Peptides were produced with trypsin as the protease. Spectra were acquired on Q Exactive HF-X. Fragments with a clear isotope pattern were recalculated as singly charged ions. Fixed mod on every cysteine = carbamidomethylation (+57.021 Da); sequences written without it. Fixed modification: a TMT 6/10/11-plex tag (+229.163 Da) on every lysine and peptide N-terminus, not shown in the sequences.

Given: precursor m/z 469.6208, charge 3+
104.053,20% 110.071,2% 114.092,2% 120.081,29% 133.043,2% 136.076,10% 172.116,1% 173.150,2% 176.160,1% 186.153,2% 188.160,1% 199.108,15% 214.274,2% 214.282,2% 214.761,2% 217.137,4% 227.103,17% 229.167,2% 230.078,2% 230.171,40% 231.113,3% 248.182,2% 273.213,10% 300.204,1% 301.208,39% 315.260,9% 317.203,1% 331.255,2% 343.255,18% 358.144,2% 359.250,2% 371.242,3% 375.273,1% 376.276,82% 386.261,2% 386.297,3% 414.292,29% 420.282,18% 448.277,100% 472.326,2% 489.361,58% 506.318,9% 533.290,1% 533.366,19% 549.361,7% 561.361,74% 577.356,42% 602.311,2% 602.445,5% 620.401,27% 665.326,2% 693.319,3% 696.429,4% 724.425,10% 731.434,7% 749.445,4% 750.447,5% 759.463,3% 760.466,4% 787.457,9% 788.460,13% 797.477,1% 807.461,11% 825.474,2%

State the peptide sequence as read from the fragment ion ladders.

The precursor, m/z 469.6208 with charge state 3+, has neutral mass 1405.841 Da.

The y series goes from the C-terminus, and its starting value is water plus a proton (19.018):
y1 376.276: +357.258 = K(+229.16)
y2 489.361: +113.085 = L/I
y3 620.401: +131.040 = M
y4 749.445: +129.044 = E
Intact peptide (MH+) less the final y ion: 657.40 = unidentified residues

b series, N-terminal residue first, counted from a proton (1.007):
b1 301.208: +300.201 = A with the terminal +229.16
b2 448.277: +147.069 = F
b3 561.361: +113.084 = L/I
b5 787.457: +226.096 = a gap, perhaps E + P
Last b ion to MH+ minus water: 601.38 = unidentified residues

Given the precursor mass, the b ion at 561.361 and the y ion at 749.445 break bonds that are 97.05 apart: P

The match is AFIPEMLK (calculated mass 1405.841 Da). The steps do not tell L from I, so the letters chosen there are not shown by the ladders.

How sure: 0.99
Assigned peaks:
ion	m/z
y1	376.276
y2	489.361
y3	620.401
y4	749.445
b1	301.208
b2	448.277
b3	561.361
b5	787.457
y1-NH3	359.250
y4-H2O	731.434
a1	273.213
a2	420.282
a3	533.366
a5	759.463
internal PE-CO	199.108
internal PE	227.103
internal PEM	358.144
immonium M	104.053
immonium F	120.081
whole tag	230.171